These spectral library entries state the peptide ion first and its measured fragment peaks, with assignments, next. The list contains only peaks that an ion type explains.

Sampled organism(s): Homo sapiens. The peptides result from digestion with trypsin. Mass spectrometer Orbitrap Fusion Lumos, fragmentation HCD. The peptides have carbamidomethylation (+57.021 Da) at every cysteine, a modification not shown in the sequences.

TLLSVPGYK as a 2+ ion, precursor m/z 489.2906
<peaks>
> 876.523|2 y8
> 763.443|49 y7
> 745.439|3 y7-18
> 650.357|22 y6
> 563.325|9 y5
> 464.255|100 y4
> 446.241|4 y4-18
> 397.249|1 b4-18
> 367.202|4 y3
> 328.226|1 b3
> 318.148|9 int(PGY)
> 310.216|1 b3-18
> 310.180|6 y2
> 292.169|1 y2-18
> 227.179|1 int(LL)
> 215.141|29 b2
> 201.126|4 int(LS)
> 199.182|4 int(LL-28)
> 197.131|5 b2-18
> 187.146|95 a2
> 183.115|1 int(LS-18)
> 173.130|3 int(LS-28)
> 155.083|4 int(PG)
> 147.114|8 y1
> 136.077|11 Y immonium
> 130.087|3 y1-17
> 129.103|6 y1-18
> 127.088|1 int(PG-28)
</peaks>
Chance of being right: 99%

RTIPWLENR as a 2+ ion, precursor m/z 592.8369
<peaks>
> 1028.564|40 y8
> 1011.522|11 y8-17
> 1010.555|16 b8
> 927.510|9 y7
> 896.508|58 b7
> 868.512|17 a7
> 814.425|60 y6
> 797.404|8 y6-17
> 767.459|22 b6
> 739.472|13 a6
> 654.380|23 b5
> 626.383|8 a5
> 584.321|100 prec-17^2+
> 583.832|35 prec-18^2+
> 371.245|15 b3
> 354.215|10 b3-17
> 343.245|10 a3
> 289.165|53 y2
> 284.142|8 int(PW)
> 272.138|12 y2-17
> 243.136|5 int(LE)
> 241.131|10 b2-17
> 175.120|33 y1
> 159.092|5 W immonium
> 158.093|6 y1-17
> 157.109|9 y1-18
> 112.088|5 R-17 immonium
</peaks>
Chance of being right: 99%

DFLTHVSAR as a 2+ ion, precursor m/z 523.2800
<peaks>
> 783.456|48 y7
> 765.441|4 y7-18
> 713.368|3 b6
> 670.370|100 y6
> 653.338|4 y6-17
> 652.356|5 y6-18
> 614.299|4 b5
> 596.291|4 b5-18
> 586.304|4 a5
> 569.321|68 y5
> 552.299|4 y5-17
> 514.276|9 prec-18^2+
> 477.240|4 b4
> 465.768|8 y8^2+
> 459.228|2 b4-18
> 456.761|4 y8-18^2+
> 451.269|2 int(LTHV)
> 432.261|49 y4
> 415.231|3 y4-17
> 392.231|20 y7^2+
> 383.226|4 y7-18^2+
> 376.191|7 b3
> 338.185|7 int(THV)
> 335.688|27 y6^2+
> 333.191|24 y3
> 326.684|5 y6-18^2+
> 285.164|38 y5^2+
> 263.105|57 b2
> 261.163|3 int(FL)
> 246.158|3 y2
> 239.116|10 int(TH)
> 237.136|5 int(HV)
> 235.110|75 a2
> 233.168|5 int(FL-28)
> 215.142|5 int(LT)
> 187.146|4 int(LT-28)
> 175.121|22 y1
> 158.094|5 y1-17
> 120.082|13 F immonium
> 110.072|4 H immonium
</peaks>
Chance of being right: 99%